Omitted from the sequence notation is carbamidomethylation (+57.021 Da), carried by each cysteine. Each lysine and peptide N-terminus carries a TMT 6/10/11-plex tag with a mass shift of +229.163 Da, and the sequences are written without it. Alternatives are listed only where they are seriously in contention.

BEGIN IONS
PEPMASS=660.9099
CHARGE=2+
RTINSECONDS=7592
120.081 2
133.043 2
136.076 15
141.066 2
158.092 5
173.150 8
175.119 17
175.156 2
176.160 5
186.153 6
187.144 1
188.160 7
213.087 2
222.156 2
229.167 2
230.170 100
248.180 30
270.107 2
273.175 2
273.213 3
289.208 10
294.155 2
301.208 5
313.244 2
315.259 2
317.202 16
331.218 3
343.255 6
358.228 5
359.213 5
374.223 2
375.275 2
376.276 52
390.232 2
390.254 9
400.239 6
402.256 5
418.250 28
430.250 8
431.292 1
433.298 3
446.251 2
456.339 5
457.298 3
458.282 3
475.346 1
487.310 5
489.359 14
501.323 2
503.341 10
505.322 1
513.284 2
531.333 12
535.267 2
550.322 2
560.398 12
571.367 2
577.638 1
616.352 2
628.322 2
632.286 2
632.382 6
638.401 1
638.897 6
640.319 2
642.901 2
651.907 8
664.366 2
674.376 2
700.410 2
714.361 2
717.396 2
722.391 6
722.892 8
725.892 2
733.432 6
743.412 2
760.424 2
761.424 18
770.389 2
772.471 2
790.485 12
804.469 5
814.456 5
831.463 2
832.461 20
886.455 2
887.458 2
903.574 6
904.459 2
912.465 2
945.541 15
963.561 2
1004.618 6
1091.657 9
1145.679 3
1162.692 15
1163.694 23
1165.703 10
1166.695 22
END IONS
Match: STIETALK
Match probability: 98%
Precursor error: -1.0 ppm; Bond coverage: 6 of 7; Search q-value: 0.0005; Taxon: Homo sapiens; Precursor neutral mass: 1319.805 Da
Assignments: y(1)+ at 376.276 | y(2)+ at 489.359 | y(3)+ at 560.398 | y(5)+ at 790.485 | y(6)+ at 903.574 | y(7)+ at 1004.618 | b(1)+ at 317.202 | b(2)+ at 418.250 | b(3)+ at 531.333 | b(5)+ at 761.424 | b(6)+ at 832.461 | b(7)+ at 945.541 | y(5)-H2O+ at 772.471 | b(2)-H2O+ at 400.239 | b(5)-H2O+ at 743.412 | b(6)-H2O+ at 814.456 | a(1)+ at 289.208 | a(2)+ at 390.254 | a(3)+ at 503.341 | a(5)+ at 733.432 | a(6)+ at 804.469 | p-H2O++ at 651.907 | tag ion at 230.170

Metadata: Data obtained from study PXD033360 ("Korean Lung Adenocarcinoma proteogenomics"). Taxon: Homo sapiens. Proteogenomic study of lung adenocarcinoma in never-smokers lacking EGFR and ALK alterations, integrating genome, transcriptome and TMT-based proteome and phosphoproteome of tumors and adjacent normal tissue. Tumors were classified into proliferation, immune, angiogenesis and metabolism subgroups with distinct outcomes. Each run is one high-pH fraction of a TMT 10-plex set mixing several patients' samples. Sample conditions: material: lung tissue; clinical group: never-smoker lung adenocarcinoma without EGFR or ALK alteration; extract: tryptic peptides, high-pH reversed-phase fraction, global proteome; fraction: 21. Protein digestion was performed with trypsin. Instrument = Q Exactive; fragmentation = HCD.